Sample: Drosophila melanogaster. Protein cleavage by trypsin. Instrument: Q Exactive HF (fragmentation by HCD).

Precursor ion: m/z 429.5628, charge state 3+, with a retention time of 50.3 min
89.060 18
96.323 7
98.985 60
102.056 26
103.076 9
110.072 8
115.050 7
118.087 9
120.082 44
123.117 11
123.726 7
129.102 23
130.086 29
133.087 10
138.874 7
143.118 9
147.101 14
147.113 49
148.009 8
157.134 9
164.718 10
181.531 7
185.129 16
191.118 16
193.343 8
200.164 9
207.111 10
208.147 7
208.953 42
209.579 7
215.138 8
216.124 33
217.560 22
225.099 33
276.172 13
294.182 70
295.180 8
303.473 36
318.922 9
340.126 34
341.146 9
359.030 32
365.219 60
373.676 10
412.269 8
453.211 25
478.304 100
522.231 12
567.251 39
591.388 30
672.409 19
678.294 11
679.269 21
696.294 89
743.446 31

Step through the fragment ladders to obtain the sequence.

Neutral mass 1285.667 Da (precursor m/z 429.5628, 3+).

The y ladder begins at 19.018 (water plus a proton) and is read from the C-terminus:
y1 147.113: +128.095 = K
y2 294.182: +147.069 = F
y3 365.219: +71.037 = A
y4 478.304: +113.085 = L/I
y5 591.388: +113.084 = L/I
Subtract the last y ion from the whole peptide (MH+): 695.29 = an unresolved gap

b ions read from the N-terminal end; the starting point is a proton (1.007):
b2 225.099: +224.092 = a gap that may be H + S (this step gives no order)
b3 340.126: +115.027 = D
b4 453.211: +113.085 = L/I
b5 567.251: +114.040 = N
b6 696.294: +129.043 = E

Result: (224.092 Da)DLNELLAFK, incomplete where a mass is shown. L = Leu or Ile.

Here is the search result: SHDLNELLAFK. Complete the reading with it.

Gap 224.092 -> SH (224.091)
The peptide's calculated mass is 1285.667 Da.

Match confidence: secure
Interpreted peaks:
102.06  imm. E
110.07  imm. H
120.08  imm. F
129.10  y1-H2O
130.09  y1-NH3
147.11  y1
157.13  internal LA-CO
185.13  internal LA
225.10  b2
276.17  y2-H2O
294.18  y2
340.13  b3
365.22  y3
453.21  b4
478.30  y4
567.25  b5
591.39  y5
679.27  b6-NH3
696.29  b6